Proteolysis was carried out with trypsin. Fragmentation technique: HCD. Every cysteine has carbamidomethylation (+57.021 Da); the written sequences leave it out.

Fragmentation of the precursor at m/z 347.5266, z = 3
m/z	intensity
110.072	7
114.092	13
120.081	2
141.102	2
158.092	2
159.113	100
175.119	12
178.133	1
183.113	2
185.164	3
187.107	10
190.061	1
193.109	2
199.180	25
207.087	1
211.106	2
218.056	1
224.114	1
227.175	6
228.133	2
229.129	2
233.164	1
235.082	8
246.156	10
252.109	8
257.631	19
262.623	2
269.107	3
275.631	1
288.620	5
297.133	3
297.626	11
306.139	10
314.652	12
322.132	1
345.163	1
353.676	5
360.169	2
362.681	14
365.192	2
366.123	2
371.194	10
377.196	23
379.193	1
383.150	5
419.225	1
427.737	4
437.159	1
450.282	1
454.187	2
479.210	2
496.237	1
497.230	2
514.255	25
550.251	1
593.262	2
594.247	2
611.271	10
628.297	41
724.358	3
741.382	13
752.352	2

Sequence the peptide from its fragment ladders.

Given a precursor m/z of 347.5266 and a charge of 3+, the neutral mass equals 1039.558 Da.

In the y series, reading runs from the C-terminus and begins at water plus a proton (19.018):
y1 175.119: +156.101 = R
y2 246.156: +71.037 = A
y3 377.196: +131.040 = M
y4 514.255: +137.059 = H
y5 628.297: +114.042 = N
y6 741.382: +113.085 = L/I
From the final y ion to the full peptide (MH+): 299.18 = tentatively L/I + W, order unknown

From these steps alone: (299.18 Da)LNHMAR. L stands for leucine or isoleucine, which have the same mass.

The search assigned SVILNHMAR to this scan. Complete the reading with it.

299.18 Da is SVI, whose residues add up to 299.185.
The peptide's calculated mass is 1039.560 Da.

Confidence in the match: near certain, 99%
Assignments: 175.119 [y1], 246.156 [y2], 377.196 [y3], 514.255 [y4], 257.631 [y4^2], 628.297 [y5], 314.652 [y5^2], 741.382 [y6], 371.194 [y6^2], 427.737 [y7^2], 187.107 [b2], 158.092 [y1-NH3], 229.129 [y2-NH3], 360.169 [y3-NH3], 497.230 [y4-NH3], 611.271 [y5-NH3], 306.139 [y5-NH3^2], 724.358 [y6-NH3], 362.681 [y6-NH3^2], 419.225 [y7-NH3^2], 159.113 [a2], 199.180 [int(IL-CO)], 224.114 [int(NH-CO)], 227.175 [int(IL)], 228.133 [int(LN)], 252.109 [int(NH)], 269.107 [int(HM)], 365.192 [int(LNH)], 383.150 [int(NHM)], 454.187 [int(NHMA)], 496.237 [int(LNHM)], 110.072 [H immonium]